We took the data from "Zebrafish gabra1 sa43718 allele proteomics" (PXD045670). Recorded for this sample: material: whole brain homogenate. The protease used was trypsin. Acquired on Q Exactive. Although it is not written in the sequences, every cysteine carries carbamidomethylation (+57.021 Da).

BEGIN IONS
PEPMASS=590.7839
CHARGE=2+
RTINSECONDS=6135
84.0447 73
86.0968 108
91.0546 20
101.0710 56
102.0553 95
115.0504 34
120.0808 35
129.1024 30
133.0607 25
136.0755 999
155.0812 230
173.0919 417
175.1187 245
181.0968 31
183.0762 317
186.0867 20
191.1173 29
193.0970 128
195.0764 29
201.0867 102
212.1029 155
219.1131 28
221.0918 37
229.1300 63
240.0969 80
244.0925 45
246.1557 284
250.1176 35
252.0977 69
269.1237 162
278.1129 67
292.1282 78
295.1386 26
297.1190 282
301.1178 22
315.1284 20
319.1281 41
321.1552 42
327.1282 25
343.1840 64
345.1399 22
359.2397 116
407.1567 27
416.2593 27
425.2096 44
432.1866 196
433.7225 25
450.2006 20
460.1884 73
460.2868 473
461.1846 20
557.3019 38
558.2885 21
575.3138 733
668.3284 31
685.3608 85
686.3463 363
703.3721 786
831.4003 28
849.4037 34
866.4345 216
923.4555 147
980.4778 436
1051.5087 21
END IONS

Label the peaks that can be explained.
imm. Y at 136.0755 | y6 at 703.3721 | y5 at 575.3138 | y4 at 460.2868 | y9 at 980.4778 | a2 at 173.0919 | y6-NH3 at 686.3463 | b2-H2O at 183.0762 | y2 at 246.1557 | b4-H2O at 297.1190 | y1 at 175.1187 | y7 at 866.4345 | y8 at 923.4555 | int. GY-CO at 193.0970 | y3 at 359.2397 | imm. L/I at 86.0968 | b2 at 201.0867 | a1 at 102.0553 | y6-H2O at 685.3608 | b3-H2O at 240.0969 | int. YQ at 292.1282 | imm. E-H2O at 84.0447 | int. GGY at 278.1129 | y6-H2O++ at 343.1840 | y2-NH3 at 229.1300 | imm. Q at 101.0710 | int. QD at 244.0925 | y7-NH3++ at 425.2096 | y5-H2O at 557.3019 | int. GY at 221.0918 | int. GG at 115.0504 | y7-NH3 at 849.4037 | int. YQD at 407.1567 | y7++ at 433.7225 | int. QDT-H2O at 327.1282 | int. QDT at 345.1399 | y5-NH3 at 558.2885 | y10 at 1051.5087 | int. AGG at 186.0867 | b4 at 315.1284

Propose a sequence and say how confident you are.
* EAGGYQDTIAR	confident

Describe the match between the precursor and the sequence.
The error is +1.0 ppm, given a calculated m/z of 590.7833.